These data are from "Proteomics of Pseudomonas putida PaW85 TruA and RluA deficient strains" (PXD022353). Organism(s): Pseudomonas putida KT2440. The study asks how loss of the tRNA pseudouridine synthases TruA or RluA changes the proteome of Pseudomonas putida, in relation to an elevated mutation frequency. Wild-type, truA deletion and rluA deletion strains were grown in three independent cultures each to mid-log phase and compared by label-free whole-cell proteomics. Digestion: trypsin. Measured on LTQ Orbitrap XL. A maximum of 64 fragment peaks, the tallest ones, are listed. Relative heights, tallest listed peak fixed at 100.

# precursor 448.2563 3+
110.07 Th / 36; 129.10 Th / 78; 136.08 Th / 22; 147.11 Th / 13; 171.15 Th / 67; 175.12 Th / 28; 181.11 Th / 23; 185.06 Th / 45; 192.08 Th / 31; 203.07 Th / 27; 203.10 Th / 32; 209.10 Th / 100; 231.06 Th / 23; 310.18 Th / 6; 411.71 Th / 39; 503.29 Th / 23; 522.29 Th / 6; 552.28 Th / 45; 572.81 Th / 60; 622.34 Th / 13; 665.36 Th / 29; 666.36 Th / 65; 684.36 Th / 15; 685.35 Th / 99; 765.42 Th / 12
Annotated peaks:
y1: 175.12
y5: 503.29
y6: 666.36
y7: 765.42
y11++: 572.81
y12++: 622.34
a2: 171.15
Imm-H: 110.07
Imm-Y: 136.08
What it could be:
1. VVGKGHVYGLSAR - 0.99
PTMs: none | Elemental formula: C60H99N19O16 | Calculated mass: 1341.7517 Da | Mass error: -3.5 ppm | Intensity explained: 35% | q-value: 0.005 | Source protein: Glucans biosynthesis protein G (opgG, Q88D03) | Measured neutral mass: 1341.747 Da | Order not fixed by the main ion series: G3-H6, G9-A12